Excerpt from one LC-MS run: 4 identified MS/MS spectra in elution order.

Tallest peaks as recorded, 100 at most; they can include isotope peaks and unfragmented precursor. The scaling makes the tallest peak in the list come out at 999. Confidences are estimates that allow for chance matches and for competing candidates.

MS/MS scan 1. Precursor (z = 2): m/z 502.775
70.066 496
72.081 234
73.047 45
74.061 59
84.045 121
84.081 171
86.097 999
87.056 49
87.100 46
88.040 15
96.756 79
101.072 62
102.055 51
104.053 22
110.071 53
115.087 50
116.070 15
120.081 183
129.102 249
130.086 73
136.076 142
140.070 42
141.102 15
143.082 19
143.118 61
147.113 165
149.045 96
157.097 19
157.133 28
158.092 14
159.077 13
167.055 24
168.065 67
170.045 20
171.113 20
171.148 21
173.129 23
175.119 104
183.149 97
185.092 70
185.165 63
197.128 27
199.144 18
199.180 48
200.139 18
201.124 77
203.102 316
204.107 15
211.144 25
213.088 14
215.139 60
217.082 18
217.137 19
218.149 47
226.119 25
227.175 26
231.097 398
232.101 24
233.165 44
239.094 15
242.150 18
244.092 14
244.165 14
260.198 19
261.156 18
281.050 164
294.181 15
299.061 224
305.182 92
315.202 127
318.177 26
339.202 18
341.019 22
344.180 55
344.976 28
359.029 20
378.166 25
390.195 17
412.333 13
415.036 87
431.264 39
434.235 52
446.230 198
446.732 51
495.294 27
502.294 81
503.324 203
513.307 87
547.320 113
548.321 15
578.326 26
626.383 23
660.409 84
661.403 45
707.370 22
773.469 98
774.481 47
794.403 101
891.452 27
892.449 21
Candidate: LPSEFLGNK
Certainty: 99%
Runners-up: none found
Monoisotopic mass: 1003.5338 Da
Source protein: Perlecan-like perl 1 protein (perl 1, A0A0F6QN00)
Residues: 900-908
Ions assigned: 147.113 is y1, 261.156 is y2, 318.177 is y3, 431.264 is y4, 578.326 is y5, 707.370 is y6, 794.403 is y7, 891.452 is y8, 446.230 is y8^2+, 211.144 is b2, 129.102 is y1-18, 130.086 is y1-17, 183.149 is a2, 70.066 is immonium P, 84.045 is immonium E-18, 84.081 is immonium K-17, 86.097 is immonium L/I, 87.056 is immonium N, 102.055 is immonium E, 120.081 is immonium F, 87.100 is immonium L/I isotope, 446.732 is y8^2+ isotope, 892.449 is y8 isotope

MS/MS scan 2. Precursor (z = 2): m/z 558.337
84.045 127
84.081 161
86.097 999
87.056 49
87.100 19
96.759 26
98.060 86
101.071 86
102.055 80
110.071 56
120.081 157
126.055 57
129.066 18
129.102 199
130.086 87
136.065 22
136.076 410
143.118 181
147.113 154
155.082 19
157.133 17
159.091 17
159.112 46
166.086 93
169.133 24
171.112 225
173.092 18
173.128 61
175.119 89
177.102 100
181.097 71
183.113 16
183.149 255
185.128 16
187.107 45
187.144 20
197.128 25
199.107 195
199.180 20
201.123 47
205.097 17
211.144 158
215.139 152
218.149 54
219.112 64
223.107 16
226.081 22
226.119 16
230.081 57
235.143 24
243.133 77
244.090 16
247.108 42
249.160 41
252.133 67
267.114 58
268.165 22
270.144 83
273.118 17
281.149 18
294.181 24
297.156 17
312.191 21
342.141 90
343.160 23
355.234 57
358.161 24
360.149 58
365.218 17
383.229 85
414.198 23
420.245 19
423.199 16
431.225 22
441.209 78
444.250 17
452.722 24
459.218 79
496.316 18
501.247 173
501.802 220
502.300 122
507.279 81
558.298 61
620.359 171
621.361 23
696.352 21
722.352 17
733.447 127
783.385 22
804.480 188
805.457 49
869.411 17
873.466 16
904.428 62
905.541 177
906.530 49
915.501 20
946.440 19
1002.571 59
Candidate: IPTAILSTTAK
Certainty: 99%
Runners-up: none found
Monoisotopic mass: 1114.6598 Da
Source protein: 26S proteasome non-ATPase regulatory subunit 1 (TRIADDRAFT_64198, B3S5N5)
Residues: 840-850
Ions assigned: 147.113 is y1, 218.149 is y2, 420.245 is y4, 507.279 is y5, 620.359 is y6, 733.447 is y7, 804.480 is y8, 905.541 is y9, 1002.571 is y10, 501.802 is y10^2+, 211.144 is b2, 312.191 is b3, 383.229 is b4, 496.316 is b5, 129.102 is y1-18, 130.086 is y1-17, 201.123 is y2-17, 294.181 is b3-18, 365.218 is b4-18, 183.149 is a2, 355.234 is a4, 252.133 is internal-PTA-18, 270.144 is internal-PTA, 84.081 is immonium K-17, 86.097 is immonium L/I, 87.100 is immonium L/I isotope, 502.300 is y10^2+ isotope, 621.361 is y6 isotope

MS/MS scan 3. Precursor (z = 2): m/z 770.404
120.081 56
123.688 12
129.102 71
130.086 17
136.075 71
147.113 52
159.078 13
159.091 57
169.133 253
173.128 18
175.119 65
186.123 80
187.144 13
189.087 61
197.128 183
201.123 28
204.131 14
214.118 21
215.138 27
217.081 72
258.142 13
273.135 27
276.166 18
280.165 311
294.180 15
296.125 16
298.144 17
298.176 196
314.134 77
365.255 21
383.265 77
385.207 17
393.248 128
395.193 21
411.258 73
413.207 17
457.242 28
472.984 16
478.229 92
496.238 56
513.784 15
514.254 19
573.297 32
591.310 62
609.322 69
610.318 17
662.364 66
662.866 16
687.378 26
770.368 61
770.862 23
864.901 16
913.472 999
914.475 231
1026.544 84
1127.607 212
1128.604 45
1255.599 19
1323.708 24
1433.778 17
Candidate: SEPVTIPEQSPLSR
Certainty: 99%
Runners-up: none found
Monoisotopic mass: 1538.7940 Da
Source protein: mRNA-decapping enzyme C-terminal domain-containing protein (TRIADDRAFT_52443, B3RIL0)
Residues: 33-46
Ions assigned: 175.119 is y1, 687.378 is y6, 913.472 is y8, 457.242 is y8^2+, 1026.544 is y9, 513.784 is y9^2+, 1127.607 is y10, 1323.708 is y12, 662.364 is y12^2+, 217.081 is b2, 314.134 is b3, 413.207 is b4, 514.254 is b5, 296.125 is b3-18, 395.193 is b4-18, 496.238 is b5-18, 609.322 is b6-18, 189.087 is a2, 385.207 is a4, 169.133 is internal-PV-28, 173.128 is internal-VT-28, 187.144 is internal-TI-28, 197.128 is internal-PV, 201.123 is internal-VT, 215.138 is internal-TI, 280.165 is internal-PVT-18, 298.176 is internal-PVT, 411.258 is internal-PVTI, 662.866 is y12^2+ isotope, 914.475 is y8 isotope, 1128.604 is y10 isotope

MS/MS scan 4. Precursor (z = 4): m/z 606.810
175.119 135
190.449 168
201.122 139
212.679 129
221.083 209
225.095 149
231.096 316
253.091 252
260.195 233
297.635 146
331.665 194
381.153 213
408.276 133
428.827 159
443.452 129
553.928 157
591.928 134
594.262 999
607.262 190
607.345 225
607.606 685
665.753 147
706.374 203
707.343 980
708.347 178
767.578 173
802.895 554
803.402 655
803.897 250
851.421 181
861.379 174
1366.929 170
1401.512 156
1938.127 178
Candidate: DHQVNLLTEISHSVEEWFIK
Certainty: 90%
Runners-up: none found
Monoisotopic mass: 2423.2121 Da
Source protein: V-type proton ATPase subunit a (TRIADDRAFT_30908, B3S864)
Residues: 284-303
Ions assigned: 260.195 is y2, 851.421 is y6, 802.895 is y13^2+, 253.091 is b2, 381.153 is b3, 594.262 is b5, 297.635 is b5^2+, 707.343 is b6, 803.402 is b7-17, 225.095 is a2, 201.122 is internal-IS, 231.096 is internal-TE, 708.347 is b6 isotope

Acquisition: Sample source (organism): Trichoplax sp. H2. Conditions of this sample: material: whole animals. The protein sample was treated with trypsin for digestion. Run on Q Exactive, fragmented with HCD.